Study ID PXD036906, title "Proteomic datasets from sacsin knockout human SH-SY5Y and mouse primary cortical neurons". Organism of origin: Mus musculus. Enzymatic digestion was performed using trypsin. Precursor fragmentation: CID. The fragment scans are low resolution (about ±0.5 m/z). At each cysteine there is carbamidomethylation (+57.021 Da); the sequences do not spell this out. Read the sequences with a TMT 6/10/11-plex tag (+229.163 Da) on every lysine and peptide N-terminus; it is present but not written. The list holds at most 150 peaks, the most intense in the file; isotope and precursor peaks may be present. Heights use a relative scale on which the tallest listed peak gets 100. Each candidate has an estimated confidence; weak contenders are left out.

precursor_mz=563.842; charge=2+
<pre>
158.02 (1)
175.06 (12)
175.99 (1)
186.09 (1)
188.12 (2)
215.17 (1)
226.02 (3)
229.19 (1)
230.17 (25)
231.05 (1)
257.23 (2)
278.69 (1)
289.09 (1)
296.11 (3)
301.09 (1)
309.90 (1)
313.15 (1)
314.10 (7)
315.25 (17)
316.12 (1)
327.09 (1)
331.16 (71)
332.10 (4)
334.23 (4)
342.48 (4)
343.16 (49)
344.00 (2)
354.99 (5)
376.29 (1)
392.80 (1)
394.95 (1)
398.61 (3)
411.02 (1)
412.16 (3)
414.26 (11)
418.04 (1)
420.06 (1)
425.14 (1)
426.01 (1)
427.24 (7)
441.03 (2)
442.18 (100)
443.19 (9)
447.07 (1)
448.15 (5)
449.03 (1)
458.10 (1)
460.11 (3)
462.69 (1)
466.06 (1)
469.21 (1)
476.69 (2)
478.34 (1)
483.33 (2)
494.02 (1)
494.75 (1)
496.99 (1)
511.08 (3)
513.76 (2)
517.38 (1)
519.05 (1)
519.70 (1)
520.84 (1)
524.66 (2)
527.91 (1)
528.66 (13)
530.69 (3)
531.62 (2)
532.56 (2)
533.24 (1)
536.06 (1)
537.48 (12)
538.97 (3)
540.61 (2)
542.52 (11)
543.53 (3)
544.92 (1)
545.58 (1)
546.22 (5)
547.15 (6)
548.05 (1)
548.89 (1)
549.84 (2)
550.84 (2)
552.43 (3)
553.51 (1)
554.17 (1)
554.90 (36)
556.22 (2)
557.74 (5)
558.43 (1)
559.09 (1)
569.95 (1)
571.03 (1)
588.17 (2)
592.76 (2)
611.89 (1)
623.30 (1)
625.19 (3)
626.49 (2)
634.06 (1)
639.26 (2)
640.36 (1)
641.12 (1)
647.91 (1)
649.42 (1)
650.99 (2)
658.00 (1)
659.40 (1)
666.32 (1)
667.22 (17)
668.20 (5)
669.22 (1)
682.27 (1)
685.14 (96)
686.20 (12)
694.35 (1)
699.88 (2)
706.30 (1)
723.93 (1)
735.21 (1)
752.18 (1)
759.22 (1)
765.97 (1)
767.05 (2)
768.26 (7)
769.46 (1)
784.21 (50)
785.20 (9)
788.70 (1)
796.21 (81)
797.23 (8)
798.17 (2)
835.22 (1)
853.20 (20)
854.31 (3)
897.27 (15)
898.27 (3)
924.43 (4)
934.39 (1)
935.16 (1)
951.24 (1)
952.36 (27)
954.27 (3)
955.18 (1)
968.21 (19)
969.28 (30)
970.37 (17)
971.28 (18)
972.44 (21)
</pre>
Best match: LVPQEGVR
Confidence: secure
Formula: C47[13C]4H88N13[15N]O14
Theoretical neutral mass: 1125.6709 Da
Share of listed intensity explained: 63%
Peak labels:
175.06	y1
315.25	a1
331.16	y3
343.16	b1
414.26	a2
442.18	b2
443.19	b2 isotope
460.11	y4
511.08	a3
554.90	parent-H2O^2+
588.17	y5
639.26	a4
667.22	b4
685.14	y6
686.20	y6 isotope
768.26	a5
784.21	y7
785.20	y7 isotope
796.21	b5
797.23	b5 isotope
853.20	b6
854.31	b6 isotope
924.43	a7
952.36	b7